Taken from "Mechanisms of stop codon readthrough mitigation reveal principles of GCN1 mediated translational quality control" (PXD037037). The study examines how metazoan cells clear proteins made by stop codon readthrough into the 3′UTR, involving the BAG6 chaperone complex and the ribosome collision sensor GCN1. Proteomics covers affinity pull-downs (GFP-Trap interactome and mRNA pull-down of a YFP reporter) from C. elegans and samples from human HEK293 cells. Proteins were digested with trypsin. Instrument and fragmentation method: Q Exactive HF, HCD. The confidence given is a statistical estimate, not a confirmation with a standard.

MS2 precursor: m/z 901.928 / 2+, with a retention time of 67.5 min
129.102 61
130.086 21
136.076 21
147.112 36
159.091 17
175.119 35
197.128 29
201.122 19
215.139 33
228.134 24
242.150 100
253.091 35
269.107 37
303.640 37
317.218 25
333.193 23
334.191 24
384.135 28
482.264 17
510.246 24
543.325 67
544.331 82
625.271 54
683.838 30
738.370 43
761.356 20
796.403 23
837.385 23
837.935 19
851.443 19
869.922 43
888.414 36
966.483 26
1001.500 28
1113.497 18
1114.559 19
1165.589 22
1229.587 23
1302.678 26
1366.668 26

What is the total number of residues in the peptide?
It has 16 residues.

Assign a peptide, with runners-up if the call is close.
* AAVMHDILDM[Oxidation]M[Oxidation]PEGIK	0.99

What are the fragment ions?
242.150 b3
129.102 y1-H2O
625.271 b6
869.922 parent-CH4SO++
738.370 b7
147.112 y1
888.414 y8-CH4SO
384.135 internal MHD
1001.500 y9-CH4SO
1366.668 y12-CH4SO
966.483 b9
317.218 y3
510.246 b5
837.385 y7
130.086 y1-NH3
851.443 b8
1113.497 b10

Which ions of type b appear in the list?
b3, b5, b6, b7, b8, b9 and b10.

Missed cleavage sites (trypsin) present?
No.

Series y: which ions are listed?
y1, y3 and y7.